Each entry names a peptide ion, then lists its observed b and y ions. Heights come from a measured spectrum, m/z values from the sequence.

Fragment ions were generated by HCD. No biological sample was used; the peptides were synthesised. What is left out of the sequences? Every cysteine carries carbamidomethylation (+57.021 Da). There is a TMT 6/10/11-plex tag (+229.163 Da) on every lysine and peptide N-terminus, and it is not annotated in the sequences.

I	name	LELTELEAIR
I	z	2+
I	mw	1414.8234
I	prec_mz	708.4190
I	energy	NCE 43
m/z	Relative	ion
175.12	100	y1
288.20	10	y2
343.25	36	b1
359.24	49	y3
472.30	53	b2
488.28	7	y4
585.38	25	b3
601.37	25	y5
686.43	22	b4
730.41	5	y6
815.47	56	b5
831.46	9	y7
928.56	17	b6
944.54	14	y8
1057.60	17	b7
1073.58	11	y9
1128.64	6	b8
$$$$

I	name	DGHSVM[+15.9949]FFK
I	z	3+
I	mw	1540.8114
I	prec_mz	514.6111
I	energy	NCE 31
m/z	Relative	ion
262.18	3	y2++
270.14	82	b3++
313.66	86	b4++
345.20	9	b1
363.19	17	b5++
376.28	100	y1
402.22	24	b2
436.71	18	b6++
523.34	80	y2
$$$$

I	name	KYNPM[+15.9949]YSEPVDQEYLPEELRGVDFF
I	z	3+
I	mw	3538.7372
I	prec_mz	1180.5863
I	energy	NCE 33
m/z	Relative	ion
313.15	4	y2
375.75	2	b2++
432.77	21	b3++
481.30	9	b4++
554.81	27	b5++
587.43	11	b1
604.80	5	y10++
636.35	20	b6++
679.86	26	b7++
740.37	3	y6
744.38	72	b8++
750.49	9	b2
792.91	14	b9++
842.44	13	b10++
853.46	15	y7
864.53	35	b3
899.96	27	b11++
963.99	7	b12++
982.50	10	y8
1027.00	4	y17++
1028.51	23	b13++
1108.62	3	b5
1110.04	12	b14++
1111.54	4	y9
1166.58	5	b15++
1208.59	100	y10
1271.69	5	b6
1321.68	18	y11
1358.72	4	b7
1484.74	14	y12
1487.76	12	b8
1613.78	4	y13
1741.84	4	y14
1856.87	2	y15
$$$$

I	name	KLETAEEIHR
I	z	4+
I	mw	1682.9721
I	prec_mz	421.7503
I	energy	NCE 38
m/z	Relative	ion
156.59	15	y2++
175.12	98	y1
213.13	9	y3++
294.22	21	b1++
312.18	61	y2
350.76	32	b2++
415.28	100	b3++
425.26	35	y3
465.80	78	b4++
501.32	51	b5++
554.30	28	y4
565.84	42	b6++
587.43	2	b1
630.37	19	b7++
683.35	16	y5
754.38	4	y6
855.43	2	y7
$$$$

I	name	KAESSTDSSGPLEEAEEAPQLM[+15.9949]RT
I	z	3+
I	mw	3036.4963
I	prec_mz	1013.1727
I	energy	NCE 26
m/z	Relative	ion
276.17	9	y2
381.20	6	y6++
394.26	8	b3++
423.20	12	y3
437.77	2	b4++
481.29	2	b5++
531.81	6	b6++
536.29	9	y4
587.43	3	b1
589.33	77	b7++
632.84	14	b8++
664.34	3	y5
676.36	23	b9++
704.87	40	b10++
710.32	2	y12++
753.40	13	b11++
761.40	100	y6
787.51	2	b3
809.94	48	b12++
815.39	20	y14++
832.43	40	y7
843.90	9	y15++
874.46	80	b13++
887.42	2	y16++
930.94	2	y17++
938.98	70	b14++
961.48	25	y8
974.50	49	b15++
1039.02	45	b16++
1062.62	2	b6
1090.52	24	y9
1103.54	57	b17++
1139.06	82	b18++
1161.56	25	y10
1177.65	9	b7
1251.62	6	b20++
1264.68	4	b8
1290.60	17	y11
1308.16	2	b21++
1351.71	7	b9
1381.68	2	b22++
1408.73	8	b10
1419.64	5	y12
1629.78	2	y14
1686.80	1	y15
1860.86	2	y17
$$$$

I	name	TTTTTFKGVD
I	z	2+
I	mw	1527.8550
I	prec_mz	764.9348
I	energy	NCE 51
m/z	Relative	ion
331.22	100	b1
432.27	83	b2
533.31	75	b3
634.36	65	b4
647.39	21	y4
735.41	36	b5
794.46	8	y5
882.48	4	b6
895.51	7	y6
$$$$

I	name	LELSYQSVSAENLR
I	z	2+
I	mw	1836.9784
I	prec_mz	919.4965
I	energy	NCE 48
m/z	Relative	ion
175.12	69	y1
288.20	17	y2
343.25	78	b1
402.25	20	y3
472.30	100	b2
531.29	4	y4
585.38	32	b3
602.33	5	y5
672.41	53	b4
689.36	5	y6
788.43	2	y7
835.48	13	b5
875.46	3	y8
963.53	9	b6
1003.52	2	y9
1050.57	4	b7
1253.61	2	y11
$$$$

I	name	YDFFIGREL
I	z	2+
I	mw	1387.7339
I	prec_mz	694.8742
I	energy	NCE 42
m/z	Relative	ion
132.10	8	y1
393.23	20	b1
417.25	5	y3
474.27	17	y4
508.26	100	b2
564.81	7	b7++
587.35	7	y5
629.33	2	b8++
655.33	65	b3
734.42	7	y6
802.40	51	b4
881.49	38	y7
915.48	9	b5
972.50	7	b6
996.51	7	y8
$$$$

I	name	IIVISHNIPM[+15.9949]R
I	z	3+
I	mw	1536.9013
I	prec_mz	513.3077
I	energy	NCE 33
m/z	Relative	ion
175.12	14	y1
322.15	1	y2
343.25	14	b1
392.20	31	y6++
419.21	40	y3
435.72	15	y7++
446.79	32	b6++
456.34	40	b2
503.82	100	b7++
532.29	20	y4
541.79	1	y9++
555.41	88	b3
560.36	23	b8++
598.33	2	y10++
646.33	41	y5
668.49	42	b4
682.40	2	b10++
755.52	61	b5
783.39	7	y6
870.43	8	y7
892.58	2	b6
983.51	2	y8
$$$$

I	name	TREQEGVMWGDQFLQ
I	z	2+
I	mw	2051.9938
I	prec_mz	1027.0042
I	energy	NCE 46
m/z	Relative	ion
147.08	100	y1
487.32	31	b2
515.28	68	b7++
580.80	29	b8++
616.36	32	b3
759.86	28	b11++
873.46	37	b5
930.48	61	b6
1029.55	34	b7
1160.59	22	b8
$$$$

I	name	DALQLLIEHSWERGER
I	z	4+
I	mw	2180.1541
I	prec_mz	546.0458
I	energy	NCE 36
m/z	Relative	ion
175.12	15	y1
259.15	1	y4++
345.20	7	b1
352.84	5	y8+++
361.18	5	y3
395.85	1	y9+++
416.23	50	b2
416.71	2	y6++
433.55	5	y10+++
460.22	11	y7++
471.24	4	y11+++
517.28	4	y4
528.75	47	y8++
529.32	60	b3
593.27	55	y9++
649.82	100	y10++
657.38	83	b4
706.36	70	y11++
762.90	38	y12++
770.46	38	b5
826.93	5	y13++
832.41	1	y6
883.55	9	b6
919.44	3	y7
$$$$